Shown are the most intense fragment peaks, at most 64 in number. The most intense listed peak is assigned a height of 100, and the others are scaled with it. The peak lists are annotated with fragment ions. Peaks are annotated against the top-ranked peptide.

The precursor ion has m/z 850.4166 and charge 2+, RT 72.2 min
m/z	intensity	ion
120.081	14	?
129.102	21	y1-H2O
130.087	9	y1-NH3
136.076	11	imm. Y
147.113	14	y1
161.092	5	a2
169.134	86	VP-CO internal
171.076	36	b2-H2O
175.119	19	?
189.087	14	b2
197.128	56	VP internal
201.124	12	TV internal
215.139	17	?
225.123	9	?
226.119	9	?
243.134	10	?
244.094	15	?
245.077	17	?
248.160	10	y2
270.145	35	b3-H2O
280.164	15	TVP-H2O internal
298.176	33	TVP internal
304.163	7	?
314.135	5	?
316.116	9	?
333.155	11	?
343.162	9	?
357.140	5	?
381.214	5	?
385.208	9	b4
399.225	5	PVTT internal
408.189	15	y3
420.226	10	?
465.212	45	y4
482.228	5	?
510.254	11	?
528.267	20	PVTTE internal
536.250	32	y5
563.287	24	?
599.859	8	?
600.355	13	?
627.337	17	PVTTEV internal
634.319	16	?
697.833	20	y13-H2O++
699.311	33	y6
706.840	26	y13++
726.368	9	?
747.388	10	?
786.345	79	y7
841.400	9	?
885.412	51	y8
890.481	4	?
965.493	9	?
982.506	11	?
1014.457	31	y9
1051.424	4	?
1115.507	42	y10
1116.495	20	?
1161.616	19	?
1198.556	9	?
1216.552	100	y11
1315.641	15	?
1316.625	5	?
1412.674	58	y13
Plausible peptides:
1. STVPVTTEVSYAGC[Carbamidomethyl]TK	confident
Modifications: carbamidomethylation on C14
Elemental formula: C72H118N18O27S
Monoisotopic mass: 1698.8135 Da
Precursor error: +3.1 ppm
Protein: Mucin-2 (MUC2, Q02817)
Organism: Homo sapiens
Observed mass: 1698.819 Da

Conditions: This one is from Homo sapiens. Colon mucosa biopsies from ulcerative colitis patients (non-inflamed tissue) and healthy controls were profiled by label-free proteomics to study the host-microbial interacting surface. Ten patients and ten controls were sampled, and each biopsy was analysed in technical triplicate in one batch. Sample conditions: material: colon mucosa biopsy (sigmoid); clinical group: ulcerative colitis (non-inflamed tissue); method: nanoLC C18, Q Exactive Plus, positive DDA, label-free. Spectra were acquired by HCD fragmentation.